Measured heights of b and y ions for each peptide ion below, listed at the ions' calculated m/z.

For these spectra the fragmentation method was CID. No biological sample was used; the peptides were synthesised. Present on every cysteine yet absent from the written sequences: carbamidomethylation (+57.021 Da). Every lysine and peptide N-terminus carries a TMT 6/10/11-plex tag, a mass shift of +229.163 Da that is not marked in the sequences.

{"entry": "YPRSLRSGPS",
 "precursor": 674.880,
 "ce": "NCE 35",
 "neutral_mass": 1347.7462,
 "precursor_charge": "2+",
 "peak_mz": [203.1026, 260.1241, 393.2336, 423.7554, 478.7672, 490.2863, 501.8059, 503.2572, 545.3220, 573.8327, 616.3413, 622.3591, 646.3874, 703.3734, 733.4194, 846.5035, 859.4744, 956.5272, 1002.6046, 1089.6366, 1146.6581],
 "h": [4, 2, 27, 2, 18, 2, 38, 7, 22, 42, 11, 100, 29, 11, 2, 4, 2, 11, 2, 2, 13],
 "ion": ["y2", "y3", "b1", "b5(2+)", "y9(2+)", "b2", "b6(2+)", "y5", "b7(2+)", "b8(2+)", "y6", "b9(2+)", "b3", "y7", "b4", "b5", "y8", "y9", "b6", "b7", "b8"]}

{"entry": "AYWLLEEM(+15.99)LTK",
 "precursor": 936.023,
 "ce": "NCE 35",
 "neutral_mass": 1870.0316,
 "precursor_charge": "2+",
 "peak_mz": [301.2073, 376.2757, 433.7464, 464.2707, 477.3234, 590.4075, 611.3517, 650.3500, 704.3914, 737.4429, 763.4340, 785.9230, 866.4855, 876.5181, 995.5281, 1005.5607, 1108.6122, 1134.6033, 1221.6962, 1281.6387, 1394.7228, 1407.7755, 1495.7704, 1570.8389],
 "h": [19, 61, 2, 47, 57, 30, 4, 58, 1, 29, 100, 5, 53, 95, 56, 71, 59, 68, 49, 18, 23, 31, 26, 27],
 "ion": ["b1", "y1", "y5(2+)", "b2", "y2", "y3", "y8(2+)", "b3", "y9(2+)", "y4", "b4", "y10(2+)", "y5", "b5", "y6", "b6", "y7", "b7", "y8", "b8", "b9", "y9", "b10", "y10"]}

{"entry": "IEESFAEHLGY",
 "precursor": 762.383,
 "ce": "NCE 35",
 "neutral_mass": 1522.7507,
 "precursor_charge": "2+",
 "peak_mz": [343.2543, 472.2969, 489.2456, 586.7929, 601.3395, 618.2882, 643.3349, 671.8456, 688.3715, 689.3253, 835.4399, 836.3937, 906.4770, 923.4258, 1035.5197, 1052.4684, 1172.5785, 1181.5110],
 "h": [1, 2, 5, 100, 5, 1, 37, 36, 2, 2, 6, 2, 11, 2, 50, 1, 5, 1],
 "ion": ["b1", "b2", "y4", "b8(2+)", "b3", "y5", "b9(2+)", "b10(2+)", "b4", "y6", "b5", "y7", "b6", "y8", "b7", "y9", "b8", "y10"]}

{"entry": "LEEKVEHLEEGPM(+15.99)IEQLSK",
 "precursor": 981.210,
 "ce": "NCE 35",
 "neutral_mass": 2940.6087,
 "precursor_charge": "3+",
 "peak_mz": [376.2757, 463.3078, 472.2969, 529.3365, 576.3918, 593.8578, 595.8362, 601.3395, 662.3873, 704.4504, 718.9293, 783.4506, 833.4930, 847.9719, 876.4826, 878.4611, 925.0090, 946.5771, 958.5974, 998.5267, 1055.0687, 1119.5901, 1171.1455, 1183.6194, 1186.7084, 1190.6653, 1235.6669, 1240.1614, 1247.6866, 1323.7672, 1376.7292, 1505.7719, 1694.9365],
 "h": [20, 20, 5, 10, 15, 25, 5, 5, 40, 25, 35, 60, 25, 100, 60, 10, 10, 10, 10, 10, 15, 15, 5, 30, 15, 10, 5, 5, 30, 5, 15, 10, 5],
 "ion": ["y1", "y2", "b2", "b5(2+)", "y3", "b6(2+)", "y8(2+)", "b3", "b7(2+)", "y4", "b8(2+)", "b9(2+)", "y5", "b10(2+)", "b11(2+)", "y13(2+)", "b12(2+)", "y6", "b4", "b13(2+)", "b14(2+)", "b15(2+)", "y16(2+)", "b16(2+)", "b6", "y8", "y17(2+)", "b17(2+)", "y9", "b7", "y10", "y11", "b10"]}

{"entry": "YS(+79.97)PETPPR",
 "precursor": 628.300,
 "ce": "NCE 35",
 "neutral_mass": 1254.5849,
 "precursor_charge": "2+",
 "peak_mz": [272.1717, 369.2245, 393.2336, 432.1866, 470.2722, 560.2319, 599.3148, 657.2847, 696.3675, 786.3273, 863.3658, 887.3749, 984.4277, 1081.4805],
 "h": [4, 49, 6, 2, 44, 27, 10, 1, 100, 25, 5, 4, 2, 3],
 "ion": ["y2", "y3", "b1", "y7(2+)", "y4", "b2", "y5", "b3", "y6", "b4", "y7", "b5", "b6", "b7"]}

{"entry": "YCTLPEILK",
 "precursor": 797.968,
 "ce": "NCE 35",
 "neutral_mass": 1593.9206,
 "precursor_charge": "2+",
 "peak_mz": [376.2757, 393.2336, 489.3598, 553.2642, 601.8544, 602.4438, 654.3119, 731.4865, 767.3959, 828.5392, 941.6233, 993.4913, 1042.6710, 1106.5753, 1202.7017, 1219.6594],
 "h": [22, 12, 18, 13, 1, 22, 30, 3, 70, 100, 14, 19, 12, 14, 20, 15],
 "ion": ["y1", "b1", "y2", "b2", "y8(2+)", "y3", "b3", "y4", "b4", "y5", "y6", "b6", "y7", "b7", "y8", "b8"]}

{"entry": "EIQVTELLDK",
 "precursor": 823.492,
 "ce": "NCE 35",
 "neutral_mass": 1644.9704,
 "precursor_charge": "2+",
 "peak_mz": [359.2128, 376.2757, 472.2969, 474.2842, 491.3027, 600.3555, 604.3867, 699.4238, 717.4708, 800.4716, 846.5134, 929.5141, 947.5611, 1042.5981, 1046.6295, 1155.6823, 1174.6881, 1270.7092, 1287.7721],
 "h": [83, 100, 53, 1, 17, 58, 22, 38, 27, 24, 14, 41, 57, 34, 33, 21, 76, 94, 72],
 "ion": ["b1", "y1", "b2", "y6(2+)", "y2", "b3", "y3", "b4", "y4", "b5", "y5", "b6", "y6", "b7", "y7", "b8", "y8", "b9", "y9"]}